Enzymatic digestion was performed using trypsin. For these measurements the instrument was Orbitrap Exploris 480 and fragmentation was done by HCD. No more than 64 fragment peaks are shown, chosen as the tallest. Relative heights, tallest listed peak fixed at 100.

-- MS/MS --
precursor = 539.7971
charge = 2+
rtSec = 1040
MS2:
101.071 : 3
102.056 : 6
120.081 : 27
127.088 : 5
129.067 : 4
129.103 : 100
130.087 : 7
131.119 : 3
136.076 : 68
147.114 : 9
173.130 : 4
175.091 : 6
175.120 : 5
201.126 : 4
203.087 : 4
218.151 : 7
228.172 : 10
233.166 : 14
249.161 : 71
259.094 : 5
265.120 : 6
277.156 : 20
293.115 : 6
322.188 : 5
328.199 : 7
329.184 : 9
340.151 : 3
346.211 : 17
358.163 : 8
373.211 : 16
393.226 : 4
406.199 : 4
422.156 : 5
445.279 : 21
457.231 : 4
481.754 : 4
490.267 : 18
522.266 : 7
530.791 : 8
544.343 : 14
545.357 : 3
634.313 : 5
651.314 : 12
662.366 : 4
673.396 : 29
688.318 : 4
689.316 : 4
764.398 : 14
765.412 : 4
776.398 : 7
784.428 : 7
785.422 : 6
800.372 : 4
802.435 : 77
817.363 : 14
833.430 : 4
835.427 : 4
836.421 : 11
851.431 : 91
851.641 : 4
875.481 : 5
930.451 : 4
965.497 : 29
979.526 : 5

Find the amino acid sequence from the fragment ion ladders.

Neutral precursor mass: 1077.580 Da, from m/z 539.7971 at charge 2+.

Take water plus a proton (19.018) as the start and read the y series from the C-terminus:
y1 147.114: +128.096 = K
y2 218.151: +71.037 = A
y3 346.211: +128.060 = Q
y4 445.279: +99.068 = V
y5 544.343: +99.064 = V
y6 673.396: +129.053 = E
y7 802.435: +129.039 = E
y8 965.497: +163.062 = Y
What remains between the final y ion and the whole peptide (MH+)? 113.09 = L/I

Take a proton (1.007) as the start and read the b series from the N-terminus:
b2 277.156: +276.149 = possibly L/I + Y (order not shown)
b3 406.199: +129.043 = E
b5 634.313: +228.114 = possibly D + L/I, or E + V (order not shown)

The peptide assignment is LYEEVVQAK, for which the calculated mass is 1077.571 Da. These steps cannot tell L from I.

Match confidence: 99%
Labelled peaks: 101.071 = Imm-Q, 102.056 = Imm-E, 129.103 = y1-H2O, 130.087 = y1-NH3, 136.076 = Imm-Y, 147.114 = y1, 201.126 = y2-NH3, 218.151 = y2, 249.161 = a2, 259.094 = int EE, 265.120 = int YE-CO, 277.156 = b2, 293.115 = int YE, 328.199 = y3-H2O, 329.184 = y3-NH3, 340.151 = int EEV-H2O, 346.211 = y3, 358.163 = int EEV, 406.199 = b3, 422.156 = int YEE, 445.279 = y4, 457.231 = int EEVV, 530.791 = precursor-H2O++, 544.343 = y5, 634.313 = b5, 673.396 = y6, 784.428 = y7-H2O, 802.435 = y7, 965.497 = y8